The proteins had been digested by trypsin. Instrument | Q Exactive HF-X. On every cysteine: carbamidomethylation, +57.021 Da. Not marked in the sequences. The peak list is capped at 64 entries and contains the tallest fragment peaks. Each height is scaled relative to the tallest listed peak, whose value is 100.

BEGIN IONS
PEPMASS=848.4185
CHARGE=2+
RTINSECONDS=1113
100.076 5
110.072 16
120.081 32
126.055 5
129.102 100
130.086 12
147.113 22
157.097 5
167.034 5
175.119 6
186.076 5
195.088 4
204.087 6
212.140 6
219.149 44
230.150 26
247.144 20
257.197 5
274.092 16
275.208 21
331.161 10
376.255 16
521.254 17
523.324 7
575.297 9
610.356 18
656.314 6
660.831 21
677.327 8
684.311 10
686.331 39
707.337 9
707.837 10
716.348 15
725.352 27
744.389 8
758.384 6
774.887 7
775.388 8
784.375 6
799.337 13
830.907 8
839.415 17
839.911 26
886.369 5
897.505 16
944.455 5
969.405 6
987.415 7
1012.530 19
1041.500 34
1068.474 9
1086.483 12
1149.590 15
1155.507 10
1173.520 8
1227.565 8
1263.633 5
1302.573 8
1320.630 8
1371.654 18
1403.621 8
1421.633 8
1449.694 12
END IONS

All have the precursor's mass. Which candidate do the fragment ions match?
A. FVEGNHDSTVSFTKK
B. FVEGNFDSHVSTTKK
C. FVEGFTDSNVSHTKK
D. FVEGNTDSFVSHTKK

Choice A (FVEGNHDSTVSFTKK).

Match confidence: 0.99
Fragment assignments:
  147.113 y1
  275.208 y2
  376.255 y3
  523.324 y4
  610.356 y5
  897.505 y8
  1012.530 y9
  1149.590 y10
  575.297 y10^2
  1263.633 y11
  660.831 y12^2
  1449.694 y13
  725.352 y13^2
  774.887 y14^2
  247.144 b2
  684.311 b6
  799.337 b7
  886.369 b8
  987.415 b9
  1086.483 b10
  1173.520 b11
  1421.633 b13
  129.102 y1-H2O
  130.086 y1-NH3
  257.197 y2-H2O
  716.348 y13-H2O^2
  969.405 b9-H2O
  1068.474 b10-H2O
  1155.507 b11-H2O
  1302.573 b12-H2O
  1403.621 b13-H2O
  219.149 a2
  656.314 a6
  839.415 parent-H2O^2
  839.911 parent-NH3^2
  212.140 internal-TK-H2O
  230.150 internal-TK
  110.072 immonium H
  120.081 immonium F
  775.388 y14^2 iso1